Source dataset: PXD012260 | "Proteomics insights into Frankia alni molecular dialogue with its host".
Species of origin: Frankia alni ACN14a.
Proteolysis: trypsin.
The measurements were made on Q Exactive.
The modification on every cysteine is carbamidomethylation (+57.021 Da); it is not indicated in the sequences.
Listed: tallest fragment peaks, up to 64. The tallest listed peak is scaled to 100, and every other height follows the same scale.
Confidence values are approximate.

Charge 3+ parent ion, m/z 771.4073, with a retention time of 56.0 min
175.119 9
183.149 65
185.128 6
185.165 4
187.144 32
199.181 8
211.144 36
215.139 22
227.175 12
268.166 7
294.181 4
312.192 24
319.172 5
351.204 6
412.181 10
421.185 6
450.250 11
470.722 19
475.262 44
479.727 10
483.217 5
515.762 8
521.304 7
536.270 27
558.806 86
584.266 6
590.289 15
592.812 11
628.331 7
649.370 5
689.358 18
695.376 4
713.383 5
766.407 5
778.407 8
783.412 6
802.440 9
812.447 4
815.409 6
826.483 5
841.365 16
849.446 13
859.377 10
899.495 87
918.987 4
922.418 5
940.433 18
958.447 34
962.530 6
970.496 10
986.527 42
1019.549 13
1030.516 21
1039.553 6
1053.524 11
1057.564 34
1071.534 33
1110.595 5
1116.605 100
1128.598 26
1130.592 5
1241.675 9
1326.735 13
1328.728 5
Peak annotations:
- y1, 175.119
- internal PL-CO, 183.149
- internal LA, 185.128
- internal LL-CO, 199.181
- internal PL, 211.144
- internal LL, 227.175
- y3, 319.172
- internal PEQG, 412.181
- y9^2, 450.250
- y5, 475.262
- internal PEQGA, 483.217
- b6, 584.266
- y6, 590.289
- y7, 689.358
- y8, 802.440
- b9-H2O, 841.365
- b9, 859.377
- y9, 899.495
- b10-H2O, 940.433
- b10, 958.447
- y10, 986.527
- y11-H2O, 1039.553
- b11-H2O, 1053.524
- y11, 1057.564
- b11, 1071.534
- y12-H2O, 1110.595
- y12, 1128.598
- y13, 1241.675
Top candidate: TPEQGASTSVLLAASPLVDGVSGR - 99%
Modified residues: none
Elemental formula: C98H166N28O36
Theoretical neutral mass: 2311.2020 Da
Bonds covered: 14 of 23
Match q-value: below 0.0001
Protein match: Probable oxidoreductase (FRAAL3850, Q0RJ22)
Taxon: Frankia alni
Residues the ladder does not order: T1-A6, S7-S9, G20-V21, S22-G23